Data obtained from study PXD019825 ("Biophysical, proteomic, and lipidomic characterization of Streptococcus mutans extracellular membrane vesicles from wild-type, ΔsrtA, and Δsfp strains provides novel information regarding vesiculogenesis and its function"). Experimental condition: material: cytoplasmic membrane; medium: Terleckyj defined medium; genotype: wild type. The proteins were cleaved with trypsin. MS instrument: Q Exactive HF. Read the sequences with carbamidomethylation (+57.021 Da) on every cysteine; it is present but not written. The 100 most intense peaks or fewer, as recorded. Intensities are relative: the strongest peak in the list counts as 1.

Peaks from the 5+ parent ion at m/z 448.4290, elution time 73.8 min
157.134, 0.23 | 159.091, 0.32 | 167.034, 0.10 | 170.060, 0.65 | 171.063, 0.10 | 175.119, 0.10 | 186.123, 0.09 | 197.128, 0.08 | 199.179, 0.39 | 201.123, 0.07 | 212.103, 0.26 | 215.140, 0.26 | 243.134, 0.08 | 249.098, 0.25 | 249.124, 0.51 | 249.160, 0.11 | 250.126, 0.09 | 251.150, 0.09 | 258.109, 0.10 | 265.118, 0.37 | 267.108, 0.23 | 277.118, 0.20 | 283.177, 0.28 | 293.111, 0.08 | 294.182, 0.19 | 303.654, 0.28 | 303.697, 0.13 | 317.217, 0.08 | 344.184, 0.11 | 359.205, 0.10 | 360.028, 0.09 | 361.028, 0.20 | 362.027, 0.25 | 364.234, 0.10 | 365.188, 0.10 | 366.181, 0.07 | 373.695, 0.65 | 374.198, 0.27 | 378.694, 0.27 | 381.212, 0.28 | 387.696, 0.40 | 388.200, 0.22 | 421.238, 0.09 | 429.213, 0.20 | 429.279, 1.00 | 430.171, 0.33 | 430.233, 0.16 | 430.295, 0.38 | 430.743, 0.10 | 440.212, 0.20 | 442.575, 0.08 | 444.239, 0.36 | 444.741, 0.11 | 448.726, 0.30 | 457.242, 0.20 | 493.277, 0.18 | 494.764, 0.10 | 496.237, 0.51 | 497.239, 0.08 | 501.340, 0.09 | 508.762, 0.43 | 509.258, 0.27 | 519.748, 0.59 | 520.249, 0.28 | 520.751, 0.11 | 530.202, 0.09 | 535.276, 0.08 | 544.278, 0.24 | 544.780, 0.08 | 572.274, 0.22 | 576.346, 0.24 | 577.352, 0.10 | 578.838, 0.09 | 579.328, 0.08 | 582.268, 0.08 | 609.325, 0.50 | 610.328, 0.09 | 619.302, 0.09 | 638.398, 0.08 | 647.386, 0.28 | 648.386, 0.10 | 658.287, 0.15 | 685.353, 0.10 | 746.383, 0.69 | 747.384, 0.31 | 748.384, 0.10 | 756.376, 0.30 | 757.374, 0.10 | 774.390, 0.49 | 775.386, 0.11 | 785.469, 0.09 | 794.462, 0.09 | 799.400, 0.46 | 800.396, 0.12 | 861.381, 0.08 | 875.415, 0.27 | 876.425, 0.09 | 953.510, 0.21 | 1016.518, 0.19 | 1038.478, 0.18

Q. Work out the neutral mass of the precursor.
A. (m/z − 1.00728) × 5 = 2237.109 Da.

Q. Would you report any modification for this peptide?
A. No, there is none to report.

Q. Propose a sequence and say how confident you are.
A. LLHEHGSLEAIYEHIDSFK (99%)

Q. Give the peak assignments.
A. a2 at 199.179, y2 at 294.182, b6²⁺ at 344.184, b3 at 364.234, y6-NH3²⁺ at 365.188, y6²⁺ at 373.695, y6²⁺ iso1 at 374.198, b7-H2O²⁺ at 378.694, y3 at 381.212, b7²⁺ at 387.696, b7²⁺ iso1 at 388.200, y7-H2O²⁺ at 429.213, internal YEH at 430.171, b8²⁺ at 444.239, b8²⁺ iso1 at 444.741, b4 at 493.277, y4 at 496.237, y4 iso1 at 497.239, b9²⁺ at 508.762, b9²⁺ iso1 at 509.258, y8²⁺ at 519.748, y8²⁺ iso1 at 520.249, y8²⁺ iso2 at 520.751, b10-H2O²⁺ at 535.276, b10²⁺ at 544.278, b10²⁺ iso1 at 544.780, y5 at 609.325, y5 iso1 at 610.328, y6 at 746.383, y6 iso1 at 747.384, y6 iso2 at 748.384, b7-H2O at 756.376, b7-H2O iso1 at 757.374, b7 at 774.390, y7 at 875.415, y7 iso1 at 876.425, b9 at 1016.518, y8 at 1038.478

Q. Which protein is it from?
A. DNA polymerase I (polA, A0AAX1K1A8), residues 211 to 229.

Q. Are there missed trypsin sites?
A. Zero.